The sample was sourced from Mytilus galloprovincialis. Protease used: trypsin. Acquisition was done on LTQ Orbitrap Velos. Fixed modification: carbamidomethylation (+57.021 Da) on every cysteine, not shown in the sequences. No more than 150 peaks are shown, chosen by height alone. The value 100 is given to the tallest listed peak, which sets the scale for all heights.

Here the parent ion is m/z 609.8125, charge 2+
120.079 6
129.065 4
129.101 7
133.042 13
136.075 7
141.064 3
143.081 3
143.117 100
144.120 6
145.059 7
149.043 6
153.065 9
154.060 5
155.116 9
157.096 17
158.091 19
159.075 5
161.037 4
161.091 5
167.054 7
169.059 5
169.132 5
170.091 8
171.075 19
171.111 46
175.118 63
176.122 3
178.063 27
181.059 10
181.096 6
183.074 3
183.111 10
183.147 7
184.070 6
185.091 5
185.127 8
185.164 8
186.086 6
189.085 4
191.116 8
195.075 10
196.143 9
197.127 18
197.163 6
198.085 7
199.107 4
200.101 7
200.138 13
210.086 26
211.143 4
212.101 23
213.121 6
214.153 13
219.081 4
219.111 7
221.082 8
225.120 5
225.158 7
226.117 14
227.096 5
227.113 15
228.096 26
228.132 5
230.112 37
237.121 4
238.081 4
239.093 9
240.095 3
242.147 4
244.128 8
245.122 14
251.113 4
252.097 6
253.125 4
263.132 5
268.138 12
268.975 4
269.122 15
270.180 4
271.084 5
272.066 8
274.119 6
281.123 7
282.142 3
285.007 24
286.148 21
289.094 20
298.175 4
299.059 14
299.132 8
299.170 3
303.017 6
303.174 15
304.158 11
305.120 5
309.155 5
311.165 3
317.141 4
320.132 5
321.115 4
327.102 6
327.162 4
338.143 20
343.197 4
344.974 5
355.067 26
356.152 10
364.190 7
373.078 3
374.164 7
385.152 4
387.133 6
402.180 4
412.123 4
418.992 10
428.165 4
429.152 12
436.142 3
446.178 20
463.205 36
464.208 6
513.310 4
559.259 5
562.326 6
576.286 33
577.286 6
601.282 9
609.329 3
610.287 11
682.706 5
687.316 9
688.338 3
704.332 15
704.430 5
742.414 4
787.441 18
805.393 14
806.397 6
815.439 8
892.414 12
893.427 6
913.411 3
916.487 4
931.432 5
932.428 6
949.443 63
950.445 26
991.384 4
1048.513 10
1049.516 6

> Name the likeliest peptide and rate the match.
GLVGSTQICQR
ID confidence: near certain, 99%

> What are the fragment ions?
143.117 = a2; 175.118 = y1; 949.443 = y8; 171.111 = b2; 463.205 = y3; 576.286 = y4; 950.445 = y8 isotope; 286.148 = y2-NH3; 446.178 = y3-NH3; 158.091 = y1-NH3; 303.174 = y2; 805.393 = y6; 226.117 = internal VGS-H2O; 133.042 = imm(C(cam)); 892.414 = y7; 1048.513 = y9; 687.316 = y5-NH3; 299.132 = internal STQ-H2O; 244.128 = internal VGS; 374.164 = internal GSTQ; 1049.516 = y9 isotope; 577.286 = y4 isotope; 464.208 = y3 isotope; 932.428 = y8-NH3; 806.397 = y6 isotope; 144.120 = a2 isotope; 931.432 = y8-H2O; 559.259 = y4-NH3; 317.141 = internal STQ; 343.197 = internal TQI; 402.180 = internal QIC; 270.180 = b3; 176.122 = y1 isotope

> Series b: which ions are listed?
b2 and b3.

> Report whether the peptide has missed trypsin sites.
None were missed.

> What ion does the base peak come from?
m/z: 143.117 | Ion: a2 | Description: the first 2 residues (GL), charge 1+, minus CO

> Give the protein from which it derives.
Uncharacterized protein (MGAL_10B079475, A0A8B6GZT6), residues 60 to 70.